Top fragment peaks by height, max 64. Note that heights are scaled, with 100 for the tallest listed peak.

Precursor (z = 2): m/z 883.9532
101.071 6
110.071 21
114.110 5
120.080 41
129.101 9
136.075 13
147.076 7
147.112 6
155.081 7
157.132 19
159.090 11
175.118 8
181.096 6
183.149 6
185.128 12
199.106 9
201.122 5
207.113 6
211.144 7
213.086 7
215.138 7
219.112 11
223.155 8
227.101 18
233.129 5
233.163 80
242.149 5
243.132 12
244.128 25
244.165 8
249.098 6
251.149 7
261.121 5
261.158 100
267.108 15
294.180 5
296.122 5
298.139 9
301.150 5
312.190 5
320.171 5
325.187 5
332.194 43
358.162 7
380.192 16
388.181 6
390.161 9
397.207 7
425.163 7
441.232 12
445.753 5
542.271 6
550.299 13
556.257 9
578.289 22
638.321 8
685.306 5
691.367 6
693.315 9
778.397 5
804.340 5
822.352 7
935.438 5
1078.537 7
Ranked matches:
- LFAIEDPTIEHISGPQ (prob. 0.99)
Error: +1.8 ppm
Matched intensity: 72%
Bonds covered: 8 of 15
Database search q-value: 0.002
Protein match: Cystatin domain-containing protein (CSKR_110863, A0A8T1MS64)
Location: 1014-1029
Protein's organism: Clonorchis sinensis
Precursor neutral mass: 1765.892 Da
Peptide ends: one end was not made by the enzyme
Matched peaks: b2 261.158, a2 233.163, b3 332.194, imm(F) 120.080, y2 244.128, int. PTIEH 578.289, imm(H) 110.071, int. AI-CO 157.132, y2-NH3 227.101, int. IEH 380.192, int. EH 267.108, int. AI 185.128, int. PTIE 441.232, int. IE 243.132, int. FA 219.112, int. PT 199.106, int. HI-CO 223.155, y6 638.321, int. DP 213.086, int. GP 155.081, int. HI 251.149, y1 147.076, int. TI 215.138, y10 1078.537, int. EH-H2O 249.098, imm(Q) 101.071, y4 388.181, int. PT-H2O 181.096, y3 301.150, int. PTI-H2O 294.180, int. PTI 312.190, int. IS 201.122

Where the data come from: Organisms in this study: Rattus norvegicus and Clonorchis sinensis. Sample conditions: time: adult stage. The proteins underwent trypsin digestion. Mass spectrometer used: LTQ Orbitrap Elite.